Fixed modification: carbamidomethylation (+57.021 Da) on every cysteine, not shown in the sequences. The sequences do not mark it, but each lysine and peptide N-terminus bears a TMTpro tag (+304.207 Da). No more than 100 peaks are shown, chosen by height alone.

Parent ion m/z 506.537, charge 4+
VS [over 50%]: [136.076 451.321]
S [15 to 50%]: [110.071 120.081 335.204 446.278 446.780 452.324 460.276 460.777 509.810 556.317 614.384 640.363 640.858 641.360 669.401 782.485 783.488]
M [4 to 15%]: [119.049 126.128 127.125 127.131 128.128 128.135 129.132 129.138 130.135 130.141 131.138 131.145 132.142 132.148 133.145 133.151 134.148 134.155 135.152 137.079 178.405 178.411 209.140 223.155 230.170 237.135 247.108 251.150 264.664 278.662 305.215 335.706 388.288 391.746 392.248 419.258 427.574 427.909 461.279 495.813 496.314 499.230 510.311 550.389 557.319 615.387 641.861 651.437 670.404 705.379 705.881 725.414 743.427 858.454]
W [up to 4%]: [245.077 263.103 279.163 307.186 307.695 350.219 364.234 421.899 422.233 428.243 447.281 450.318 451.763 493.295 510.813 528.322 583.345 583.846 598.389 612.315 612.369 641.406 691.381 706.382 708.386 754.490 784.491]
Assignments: 451.321 = y1 | 136.076 = imm Y | 460.276 = b5++ | 782.485 = b4 | 110.071 = imm H | 460.777 = b5++ 13C | 614.384 = y2 | 641.360 = b8++ 13C | 556.317 = b2 | 640.858 = b8++ | 669.401 = b3 | 120.081 = imm F | 452.324 = y1 13C | 783.488 = b4 13C | 509.810 = b6++ | 335.204 = b3++ | 419.258 = b1 | 510.311 = b6++ 13C | 391.746 = b4++ | 278.662 = b2++ | 128.135 = reporter ion | 129.132 = reporter ion | 305.215 = whole tag | 132.142 = reporter ion | 132.148 = reporter ion | 427.909 = b8+++ 13C | 131.145 = reporter ion | 130.141 = reporter ion | 133.151 = reporter ion | 133.145 = reporter ion | 427.574 = b8+++ | 134.148 = reporter ion | 128.128 = reporter ion | 134.155 = reporter ion | 131.138 = reporter ion | 129.138 = reporter ion | 127.131 = reporter ion | 615.387 = y2 13C | 641.861 = b8++ 13C2 | 137.079 = imm Y 13C | 135.152 = reporter ion | 127.125 = reporter ion | 705.881 = b9++ 13C | 461.279 = b5++ 13C2 | 251.150 = int. HL | 126.128 = reporter ion | 223.155 = int. HL-CO | 335.706 = b3++ 13C | 499.230 = int. HVFD | 705.379 = b9++ | 670.404 = b3 13C | 237.135 = int. HV | 858.454 = y4 | 130.135 = reporter ion | 392.248 = b4++ 13C | 209.140 = int. HV-CO | 557.319 = b2 13C | 743.427 = y3 | 725.414 = y3-H2O | 641.406 = a3 | 350.219 = int. LHV | 307.695 = y2++ | 245.077 = int. DE | 583.345 = b7++ | 263.103 = int. FD | 451.763 = b5-NH3++ | 528.322 = a2 | 428.243 = b8+++ 13C2 | 754.490 = a4 | 364.234 = int. HLL | 307.186 = b5+++ | 510.813 = b6++ 13C2 | 706.382 = b9++ 13C2 | 279.163 = b2++ 13C | 583.846 = b7++ 13C | 784.491 = b4 13C2
Candidates, best first:
- NHLLHVFDEYK (0.99)
PTMs: only the fixed ones
Molecular formula: C82[13C]14H145N19[15N]4O24
Calculated mass: 2022.1184 Da
Share of listed intensity explained: 84%
Protein's organism: Homo sapiens
Measured neutral mass: 2022.119 Da

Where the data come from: Source organism: Homo sapiens. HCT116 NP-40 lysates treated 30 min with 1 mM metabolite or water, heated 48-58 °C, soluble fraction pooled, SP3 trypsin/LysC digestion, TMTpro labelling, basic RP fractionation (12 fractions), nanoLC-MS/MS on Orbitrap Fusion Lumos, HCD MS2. Sample conditions: strain: HCT116; material: cell lysate; extract: soluble fraction after 48-58 °C heat gradient; multiplexed treatments: water control, O-acetyl-ADP-ribose, ADP-ribose, nicotinamide, NAD, AMP (1 mM each). Digestion protease: trypsin. Setup: Orbitrap Fusion Lumos, HCD.